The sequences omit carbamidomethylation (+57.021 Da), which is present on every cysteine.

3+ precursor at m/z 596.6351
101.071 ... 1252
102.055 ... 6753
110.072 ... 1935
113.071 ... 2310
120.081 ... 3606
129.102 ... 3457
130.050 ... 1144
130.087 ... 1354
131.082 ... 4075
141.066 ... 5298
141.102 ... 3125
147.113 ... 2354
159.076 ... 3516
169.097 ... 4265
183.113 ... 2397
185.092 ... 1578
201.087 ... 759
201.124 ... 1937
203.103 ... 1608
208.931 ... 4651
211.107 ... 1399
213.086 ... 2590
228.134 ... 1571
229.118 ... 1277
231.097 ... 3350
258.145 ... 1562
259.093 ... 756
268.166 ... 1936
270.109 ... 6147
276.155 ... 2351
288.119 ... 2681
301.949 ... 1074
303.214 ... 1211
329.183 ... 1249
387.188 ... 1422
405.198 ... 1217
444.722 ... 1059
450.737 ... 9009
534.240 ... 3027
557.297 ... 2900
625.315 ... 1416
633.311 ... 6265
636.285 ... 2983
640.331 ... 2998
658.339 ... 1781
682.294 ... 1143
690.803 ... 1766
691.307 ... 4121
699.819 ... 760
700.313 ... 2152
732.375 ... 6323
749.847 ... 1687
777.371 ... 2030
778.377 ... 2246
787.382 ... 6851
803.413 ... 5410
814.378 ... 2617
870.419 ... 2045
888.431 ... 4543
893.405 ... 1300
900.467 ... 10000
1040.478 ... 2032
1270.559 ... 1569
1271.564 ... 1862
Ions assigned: imm E at 102.06 | y1-18 at 129.10 | y1-17 at 130.09 | int. PA-28 at 141.10 | y1 at 147.11 | int. PA at 169.10 | b2-17 at 183.11 | int. AE at 201.09 | int. VT at 201.12 | y3(2+) at 203.10 | int. EV-18 at 211.11 | int. TE-18 at 213.09 | int. EV at 229.12 | int. TE at 231.10 | y2-18 at 258.15 | int. EE at 259.09 | int. PAV at 268.17 | y2 at 276.16 | b3 at 329.18 | y3-18 at 387.19 | y3 at 405.20 | b8(2+) at 444.72 | y8(2+) at 450.74 | y4 at 534.24 | b5 at 557.30 | int. PAVVEE at 625.32 | y5 at 633.31 | b6-18 at 640.33 | b6 at 658.34 | y6 at 732.38 | b7 at 787.38 | y7 at 803.41 | b8-18 at 870.42 | b8 at 888.43 | y8 at 900.47
Best hit: KAEEVTETPAVVEEEK, confident, 99%
Modified residues: none; Calculated monoisotopic mass: 1786.8836 Da; Error: -0.1 ppm; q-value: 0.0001

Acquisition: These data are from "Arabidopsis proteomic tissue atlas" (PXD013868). The sample is from Arabidopsis thaliana. Sample details: strain: Columbia-0; genotype: wild type. The digesting enzyme was trypsin. MS2 spectra: HCD, acquired on Q Exactive HF.